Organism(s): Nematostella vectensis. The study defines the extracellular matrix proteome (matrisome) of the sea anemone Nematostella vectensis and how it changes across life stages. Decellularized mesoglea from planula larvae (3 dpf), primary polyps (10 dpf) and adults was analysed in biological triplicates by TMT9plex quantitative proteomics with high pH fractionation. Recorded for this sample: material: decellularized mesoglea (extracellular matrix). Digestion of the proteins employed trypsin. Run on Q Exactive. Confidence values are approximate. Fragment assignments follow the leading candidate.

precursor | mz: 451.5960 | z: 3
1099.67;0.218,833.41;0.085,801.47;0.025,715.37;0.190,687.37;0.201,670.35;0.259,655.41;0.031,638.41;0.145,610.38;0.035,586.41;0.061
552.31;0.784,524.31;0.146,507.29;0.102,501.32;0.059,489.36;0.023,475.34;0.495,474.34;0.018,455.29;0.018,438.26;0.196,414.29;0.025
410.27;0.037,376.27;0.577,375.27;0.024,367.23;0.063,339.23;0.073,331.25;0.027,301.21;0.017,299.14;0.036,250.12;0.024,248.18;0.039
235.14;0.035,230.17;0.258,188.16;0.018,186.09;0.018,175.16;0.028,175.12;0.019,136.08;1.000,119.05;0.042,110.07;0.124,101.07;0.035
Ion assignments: y(1) 376.27 | y(2) 475.34 | y(3) 638.41 | y(4) 801.47 | b(1) 367.23 | b(2) 438.26 | b(3) 552.31 | b(4) 715.37 | a(1) 339.23 | a(2) 410.27 | a(3) 524.31 | a(4) 687.37 | internal AN 186.09 | immonium H 110.07 | immonium Y 136.08 | intact tag 230.17
Sequence: [TMT6plex]-HANYYVK[TMT6plex]
ID confidence: 99%
Other contenders: none
Modified residues: a TMT 6/10/11-plex tag on the N-terminus and a TMT 6/10/11-plex tag on K7; Calculated mass: 1351.7654 Da; Mass error: +0.6 ppm; Bond coverage: 6 of 6; Protein match: P2X purinoceptor 7 (NEMVEDRAFT_v1g104653, A7S4Q4)